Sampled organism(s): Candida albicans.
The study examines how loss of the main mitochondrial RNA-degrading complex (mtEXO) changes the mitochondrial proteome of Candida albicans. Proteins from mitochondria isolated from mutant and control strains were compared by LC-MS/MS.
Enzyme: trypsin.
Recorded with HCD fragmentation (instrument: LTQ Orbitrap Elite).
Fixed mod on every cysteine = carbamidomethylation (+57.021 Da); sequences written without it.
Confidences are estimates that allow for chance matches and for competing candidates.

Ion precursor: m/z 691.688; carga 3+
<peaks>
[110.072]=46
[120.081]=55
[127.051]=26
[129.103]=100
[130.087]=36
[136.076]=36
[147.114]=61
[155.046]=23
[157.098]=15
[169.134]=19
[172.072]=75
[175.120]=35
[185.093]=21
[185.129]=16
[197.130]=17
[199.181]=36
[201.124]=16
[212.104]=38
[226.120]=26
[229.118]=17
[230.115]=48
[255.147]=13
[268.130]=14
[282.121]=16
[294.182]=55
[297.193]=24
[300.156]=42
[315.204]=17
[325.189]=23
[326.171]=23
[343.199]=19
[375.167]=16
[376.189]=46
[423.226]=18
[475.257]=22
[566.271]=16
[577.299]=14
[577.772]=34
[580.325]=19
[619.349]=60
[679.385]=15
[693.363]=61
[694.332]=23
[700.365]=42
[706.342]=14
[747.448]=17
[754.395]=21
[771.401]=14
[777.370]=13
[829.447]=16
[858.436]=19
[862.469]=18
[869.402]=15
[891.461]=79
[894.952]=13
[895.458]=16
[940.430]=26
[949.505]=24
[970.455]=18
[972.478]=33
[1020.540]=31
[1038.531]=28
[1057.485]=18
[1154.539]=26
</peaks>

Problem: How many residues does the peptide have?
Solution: Number of residues: 19.

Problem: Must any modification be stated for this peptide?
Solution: No, there is none to report.

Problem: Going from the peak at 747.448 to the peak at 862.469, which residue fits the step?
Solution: The difference is 115.021, which corresponds to aspartate (D), residue mass 115.027.

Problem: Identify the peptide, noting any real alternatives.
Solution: GNLGSHPNYLASDKPVEFK - 99%

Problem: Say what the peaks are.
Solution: 129.103: y1-H2O | 172.072: b2 | 147.114: y1 | 619.349: y5 | 120.081: Imm-F | 294.182: y2 | 376.189: internal VEF | 110.072: Imm-H | 130.087: y1-NH3 | 136.076: Imm-Y | 1020.540: y9 | 940.430: b9 | 949.505: y8 | 155.046: b2-NH3 | 326.171: internal PVE | 475.257: y8²⁺ | 754.395: y13²⁺ | 423.226: y3 | 862.469: y7 | 747.448: y6 | 566.271: b6 | 282.121: internal GSH | 895.458: y16²⁺+i | 375.167: internal PNY | 268.130: b3-NH3 | 777.370: b8 | 894.952: y16²⁺

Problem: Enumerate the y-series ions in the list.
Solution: y1, y2, y3, y5, y6, y7, y8, y9, y13 and y16.

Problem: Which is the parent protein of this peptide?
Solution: Peroxisomal catalase (CAT1, O13289), residues 375 to 393.

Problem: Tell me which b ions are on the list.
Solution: b2, b6, b8 and b9.